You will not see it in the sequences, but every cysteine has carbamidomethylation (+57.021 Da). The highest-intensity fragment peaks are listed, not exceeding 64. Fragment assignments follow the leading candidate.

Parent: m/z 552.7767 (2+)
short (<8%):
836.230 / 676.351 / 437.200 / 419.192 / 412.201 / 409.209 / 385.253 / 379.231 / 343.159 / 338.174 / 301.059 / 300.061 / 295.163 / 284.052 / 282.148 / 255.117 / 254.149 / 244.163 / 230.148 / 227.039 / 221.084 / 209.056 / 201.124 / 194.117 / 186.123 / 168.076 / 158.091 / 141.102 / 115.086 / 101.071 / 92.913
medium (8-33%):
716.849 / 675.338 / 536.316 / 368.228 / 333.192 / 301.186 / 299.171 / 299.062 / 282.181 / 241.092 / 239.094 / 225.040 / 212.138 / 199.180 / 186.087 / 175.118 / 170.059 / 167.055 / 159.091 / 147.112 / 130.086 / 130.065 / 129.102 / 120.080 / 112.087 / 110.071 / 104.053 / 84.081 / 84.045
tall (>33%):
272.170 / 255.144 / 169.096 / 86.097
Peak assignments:
- 147.112: y1
- 333.192: y2
- 675.338: y6
- 338.174: y6++
- 186.087: b2
- 299.171: b3
- 129.102: y1-H2O
- 130.086: y1-NH3
- 168.076: b2-H2O
- 282.148: b3-NH3
- 412.201: b4-H2O
- 101.071: a1
- 158.091: a2
- 343.159: internal PSSA
- 84.045: imm Q-NH3
- 84.081: imm K-NH3
- 86.097: imm L/I
- 104.053: imm M
- 159.091: imm W
Proposed peptide: QGIMPSSAWK - 98%
Modifications: none | Calculated mass: 1103.5434 Da | Precursor mass error: -4.1 ppm | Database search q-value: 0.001 | Source protein: Penicillin-binding protein 2 (mrdA, A0A0K2G8K4) | Observed mass: 1103.539 Da

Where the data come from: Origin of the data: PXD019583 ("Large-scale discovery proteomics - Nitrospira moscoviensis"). Sample origin: Nitrospira moscoviensis. Proteins were proteolysed with trypsin. For these measurements the instrument was Q Exactive.